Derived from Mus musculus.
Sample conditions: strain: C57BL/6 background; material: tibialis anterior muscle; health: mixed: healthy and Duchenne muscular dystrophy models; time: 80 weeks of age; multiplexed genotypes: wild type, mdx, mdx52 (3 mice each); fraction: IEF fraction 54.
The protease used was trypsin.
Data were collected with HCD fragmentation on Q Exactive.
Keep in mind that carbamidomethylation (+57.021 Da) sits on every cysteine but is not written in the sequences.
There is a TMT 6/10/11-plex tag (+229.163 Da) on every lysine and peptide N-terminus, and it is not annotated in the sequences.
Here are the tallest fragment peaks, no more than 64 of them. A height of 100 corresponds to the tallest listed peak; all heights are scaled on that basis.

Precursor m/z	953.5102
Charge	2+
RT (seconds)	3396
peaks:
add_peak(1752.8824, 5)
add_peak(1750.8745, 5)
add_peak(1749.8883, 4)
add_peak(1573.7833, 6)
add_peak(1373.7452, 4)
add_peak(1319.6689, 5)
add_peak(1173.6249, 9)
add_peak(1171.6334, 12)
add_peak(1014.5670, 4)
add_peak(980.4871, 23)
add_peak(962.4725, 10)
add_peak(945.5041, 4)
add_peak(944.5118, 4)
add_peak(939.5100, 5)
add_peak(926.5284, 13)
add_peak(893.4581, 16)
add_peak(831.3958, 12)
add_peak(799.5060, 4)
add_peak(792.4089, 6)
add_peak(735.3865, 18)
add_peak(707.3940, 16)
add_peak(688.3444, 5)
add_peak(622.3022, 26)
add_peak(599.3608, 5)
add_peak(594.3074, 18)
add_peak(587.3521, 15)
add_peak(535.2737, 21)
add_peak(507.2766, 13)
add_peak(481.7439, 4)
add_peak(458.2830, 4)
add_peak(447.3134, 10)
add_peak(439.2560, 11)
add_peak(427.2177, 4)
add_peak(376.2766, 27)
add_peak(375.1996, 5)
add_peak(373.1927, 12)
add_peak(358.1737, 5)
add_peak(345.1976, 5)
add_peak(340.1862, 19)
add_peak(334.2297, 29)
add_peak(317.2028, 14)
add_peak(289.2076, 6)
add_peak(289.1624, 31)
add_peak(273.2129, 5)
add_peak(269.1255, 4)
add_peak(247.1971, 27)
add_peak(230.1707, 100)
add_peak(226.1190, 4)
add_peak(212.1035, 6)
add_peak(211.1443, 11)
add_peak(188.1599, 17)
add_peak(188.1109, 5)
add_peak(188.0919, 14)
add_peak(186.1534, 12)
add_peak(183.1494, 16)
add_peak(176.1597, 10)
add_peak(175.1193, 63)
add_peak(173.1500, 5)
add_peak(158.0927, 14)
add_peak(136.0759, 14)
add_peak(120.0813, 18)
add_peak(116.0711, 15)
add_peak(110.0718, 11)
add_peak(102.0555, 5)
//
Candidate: SW(diox)SLGTSPLEVLAER - highly likely, 90%
Theoretical neutral mass: 1905.0046 Da
Share of listed intensity explained: 53%
Bond coverage: 10 of 14
Protein's organism: Mus musculus
Precursor neutral mass: 1905.006 Da
Fragment assignments: {"102.0555": "immonium E", "158.0927": "y1-NH3", "175.1193": "y1", "230.1707": "intact tag", "289.2076": "a1", "317.2028": "b1", "340.1862": "internal PLE", "358.1737": "y3-NH3", "375.1996": "y3", "427.2177": "internal SPLE", "439.2560": "internal PLEV", "535.2737": "b2", "587.3521": "y5", "594.3074": "a3", "622.3022": "b3", "707.3940": "a4", "735.3865": "b4", "792.4089": "b5", "893.4581": "b6", "926.5284": "y8", "944.5118": "precursor-H2O^2", "962.4725": "b7-H2O", "980.4871": "b7", "1171.6334": "y11", "1319.6689": "b10"}